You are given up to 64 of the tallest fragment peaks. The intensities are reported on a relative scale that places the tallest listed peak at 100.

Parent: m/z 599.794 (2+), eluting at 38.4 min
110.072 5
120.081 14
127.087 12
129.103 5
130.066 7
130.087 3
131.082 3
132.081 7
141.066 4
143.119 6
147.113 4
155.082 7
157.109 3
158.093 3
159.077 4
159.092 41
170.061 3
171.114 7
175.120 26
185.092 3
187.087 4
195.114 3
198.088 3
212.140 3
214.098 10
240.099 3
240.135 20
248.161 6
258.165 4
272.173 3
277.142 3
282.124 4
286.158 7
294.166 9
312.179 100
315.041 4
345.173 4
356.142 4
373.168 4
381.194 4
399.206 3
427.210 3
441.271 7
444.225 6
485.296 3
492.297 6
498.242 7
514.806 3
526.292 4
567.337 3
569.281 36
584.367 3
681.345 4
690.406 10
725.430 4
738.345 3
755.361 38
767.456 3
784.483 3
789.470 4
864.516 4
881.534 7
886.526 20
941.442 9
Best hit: GTVWWAADHR
Chance of being right: 99%
Modifications: none; Formula: C55H75N17O14; Theoretical neutral mass: 1197.5679 Da; Matched intensity: 59%; From protein: Dynein axonemal assembly factor 8 (DNAAF8, Q8IYS4); Species: Homo sapiens; Order taken from the database: G1-T2
What each peak is: 110.072 = Imm-H; 131.082 = a2; 141.066 = b2-18; 157.109 = y1-18; 158.093 = y1-17; 159.077 = b2; 159.092 = Imm-W; 175.120 = y1; 240.135 = b3-18; 286.158 = internal VW; 294.166 = y2-18; 312.179 = y2; 345.173 = internal WW-28; 373.168 = internal WW; 427.210 = y3; 444.225 = b4; 498.242 = y4; 569.281 = y5; 755.361 = y6; 941.442 = y7

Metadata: Source organism: Homo sapiens. Acquired with HCD fragmentation.